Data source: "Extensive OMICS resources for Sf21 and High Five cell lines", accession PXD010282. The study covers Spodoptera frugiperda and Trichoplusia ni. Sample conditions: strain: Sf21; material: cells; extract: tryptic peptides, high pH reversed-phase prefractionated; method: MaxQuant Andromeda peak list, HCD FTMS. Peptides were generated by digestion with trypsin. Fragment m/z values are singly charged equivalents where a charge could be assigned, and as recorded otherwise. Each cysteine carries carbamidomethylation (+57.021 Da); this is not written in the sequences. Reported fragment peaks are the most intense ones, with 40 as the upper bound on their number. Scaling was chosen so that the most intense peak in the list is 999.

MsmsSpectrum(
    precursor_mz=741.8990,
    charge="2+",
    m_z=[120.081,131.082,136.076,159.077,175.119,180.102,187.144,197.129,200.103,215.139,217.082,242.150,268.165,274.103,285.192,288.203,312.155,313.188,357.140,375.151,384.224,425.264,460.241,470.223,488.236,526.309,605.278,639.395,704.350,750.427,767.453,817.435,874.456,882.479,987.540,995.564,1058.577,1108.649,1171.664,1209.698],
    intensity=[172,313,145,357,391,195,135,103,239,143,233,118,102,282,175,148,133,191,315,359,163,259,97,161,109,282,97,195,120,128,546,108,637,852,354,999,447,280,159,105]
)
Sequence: SADTLLDQLTHLR [0.99]
Precursor error: -0.2 ppm | Explained intensity: 67% | Bond coverage: 11 of 12 | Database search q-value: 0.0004 | Precursor neutral mass: 1481.783 Da | Residues whose order the peaks leave open: S1-A2
Assigned peaks:
131.082  a2
159.077  b2
175.119  y1
187.144  TL-CO internal
197.129  TL-H2O internal
215.139  TL internal
217.082  DT internal
242.150  QL internal
274.103  b3
288.203  y2
357.140  b4-H2O
375.151  b4
425.264  y3
460.241  a5
470.223  b5-H2O
488.236  b5
526.309  y4
639.395  y5
750.427  y6-NH3
767.453  y6
882.479  y7
995.564  y8
1108.649  y9
1209.698  y10